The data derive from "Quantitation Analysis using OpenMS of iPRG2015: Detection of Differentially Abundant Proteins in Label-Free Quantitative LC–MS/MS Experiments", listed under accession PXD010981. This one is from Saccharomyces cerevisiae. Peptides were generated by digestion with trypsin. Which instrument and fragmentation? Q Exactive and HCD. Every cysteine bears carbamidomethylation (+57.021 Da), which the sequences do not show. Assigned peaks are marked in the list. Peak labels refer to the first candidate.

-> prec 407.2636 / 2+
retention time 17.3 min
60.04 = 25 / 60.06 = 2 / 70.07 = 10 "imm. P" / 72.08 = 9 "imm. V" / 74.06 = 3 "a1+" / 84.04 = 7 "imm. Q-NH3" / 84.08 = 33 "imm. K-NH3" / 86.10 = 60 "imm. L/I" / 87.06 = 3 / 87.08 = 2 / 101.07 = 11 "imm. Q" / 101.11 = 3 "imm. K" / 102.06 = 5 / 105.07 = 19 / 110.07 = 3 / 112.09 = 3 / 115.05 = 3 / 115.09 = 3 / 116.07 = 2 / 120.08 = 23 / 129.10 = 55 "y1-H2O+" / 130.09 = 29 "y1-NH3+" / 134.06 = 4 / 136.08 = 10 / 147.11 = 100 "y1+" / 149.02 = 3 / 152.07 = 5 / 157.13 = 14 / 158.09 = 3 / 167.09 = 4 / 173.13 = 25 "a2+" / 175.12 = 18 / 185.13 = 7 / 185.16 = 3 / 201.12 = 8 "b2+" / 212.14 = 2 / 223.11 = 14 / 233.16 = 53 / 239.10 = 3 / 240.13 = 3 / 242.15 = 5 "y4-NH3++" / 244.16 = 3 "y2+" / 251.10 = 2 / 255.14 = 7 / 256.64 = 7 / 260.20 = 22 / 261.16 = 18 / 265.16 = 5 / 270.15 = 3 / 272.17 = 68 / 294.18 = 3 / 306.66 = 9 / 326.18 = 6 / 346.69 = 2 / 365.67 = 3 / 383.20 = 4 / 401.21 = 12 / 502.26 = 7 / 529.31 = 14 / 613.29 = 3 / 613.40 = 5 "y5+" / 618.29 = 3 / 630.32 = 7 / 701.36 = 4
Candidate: TVIQKPK
Estimated confidence: 80%
Other candidates: other (20%)
Neutral mass: 812.513 Da